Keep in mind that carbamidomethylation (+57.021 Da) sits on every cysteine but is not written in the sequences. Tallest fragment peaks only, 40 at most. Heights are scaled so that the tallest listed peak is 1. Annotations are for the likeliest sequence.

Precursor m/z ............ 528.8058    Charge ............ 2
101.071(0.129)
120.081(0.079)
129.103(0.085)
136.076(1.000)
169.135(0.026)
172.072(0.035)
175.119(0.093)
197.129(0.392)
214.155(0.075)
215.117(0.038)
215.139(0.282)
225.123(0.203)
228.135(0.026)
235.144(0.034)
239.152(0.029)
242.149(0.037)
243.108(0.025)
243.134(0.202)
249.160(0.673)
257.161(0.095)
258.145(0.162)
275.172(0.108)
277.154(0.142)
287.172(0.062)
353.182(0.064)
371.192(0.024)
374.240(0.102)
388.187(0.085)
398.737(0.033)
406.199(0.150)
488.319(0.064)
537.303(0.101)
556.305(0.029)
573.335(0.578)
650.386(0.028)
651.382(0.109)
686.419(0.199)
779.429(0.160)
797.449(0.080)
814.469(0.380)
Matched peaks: 275.172 -> y2 +QK | 686.419 -> y6 | 814.469 -> y7 +Q | 243.134 -> b2 +LE | 371.192 -> b3 +Q | 129.103 -> y1-H2O | 257.161 -> y2-H2O | 258.145 -> y2-NH3 | 797.449 -> y7-NH3 | 225.123 -> b2-H2O | 353.182 -> b3-H2O | 215.139 -> a2 | 101.071 -> imm(Q)
Ranked matches:
1) LEQNLALQK: likely
2) LEQLNALQK: long shot
Observed mass: 1055.597 Da
Apparently also in the isolation window: YIEIYVQK [z=2] - 277.154 -> b2 | 374.240 -> y3 | 406.199 -> b3 | 537.303 -> y4 | 650.386 -> y5 | 779.429 -> y6

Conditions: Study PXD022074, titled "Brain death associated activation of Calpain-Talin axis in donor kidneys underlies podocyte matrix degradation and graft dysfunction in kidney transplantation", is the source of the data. Sample species: Homo sapiens. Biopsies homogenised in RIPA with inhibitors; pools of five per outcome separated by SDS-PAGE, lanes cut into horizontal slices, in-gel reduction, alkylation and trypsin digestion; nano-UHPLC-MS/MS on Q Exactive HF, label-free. The sample: run type: fraction series; material: kidney cortex biopsy, pooled; fraction: gel slice 06. Protease: trypsin. For these measurements the instrument was Q Exactive HF.